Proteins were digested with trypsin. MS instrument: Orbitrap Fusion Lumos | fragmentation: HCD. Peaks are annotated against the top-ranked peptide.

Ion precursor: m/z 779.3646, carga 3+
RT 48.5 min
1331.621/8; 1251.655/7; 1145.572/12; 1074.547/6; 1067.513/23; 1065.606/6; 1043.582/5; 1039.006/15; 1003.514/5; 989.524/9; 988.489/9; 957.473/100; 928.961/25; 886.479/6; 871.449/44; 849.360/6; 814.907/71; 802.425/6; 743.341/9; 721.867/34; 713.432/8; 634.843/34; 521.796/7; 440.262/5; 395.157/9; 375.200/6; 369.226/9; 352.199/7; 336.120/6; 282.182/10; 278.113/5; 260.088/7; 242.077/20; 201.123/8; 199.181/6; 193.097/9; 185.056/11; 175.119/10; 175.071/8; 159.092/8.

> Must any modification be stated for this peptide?
Yes, the peptide has propionamide on C9.

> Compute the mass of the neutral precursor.
Taking the proton mass 1.00728 off the m/z and then multiplying by 3 gives 2335.072 Da.

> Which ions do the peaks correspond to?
{"175.12": "y(1)", "369.23": "y(3)", "440.26": "y(4)", "886.48": "y(8)", "521.80": "y(9) 2+", "634.84": "y(11) 2+", "721.87": "y(12) 2+", "814.91": "y(13) 2+", "871.45": "y(14) 2+", "928.96": "y(15) 2+", "957.47": "y(16) 2+", "1039.01": "y(17) 2+", "1067.51": "y(18) 2+", "260.09": "b(3)", "352.20": "y(3)-NH3", "1251.66": "y(11)-NH3", "185.06": "b(2)-H2O", "242.08": "b(3)-H2O", "175.07": "a(2)", "278.11": "internal GYG", "282.18": "internal LAP", "336.12": "internal YGD", "159.09": "imm W"}

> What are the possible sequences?
DSGYGDIWC[Propionamide]PERGEFLAPPR
Probability correct: 90%

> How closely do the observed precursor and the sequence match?
Calculated m/z 779.3637 implies an error of +1.2 ppm.

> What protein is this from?
LIM domain only protein 7 (LMO7, Q8WWI1), residues 220 to 239.

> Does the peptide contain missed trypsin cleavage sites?
1: after R12.

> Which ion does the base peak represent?
The ion y(16) 2+ accounts for m/z 957.473: the last 16 residues (GDIWCPERGEFLAPPR), charge 2+.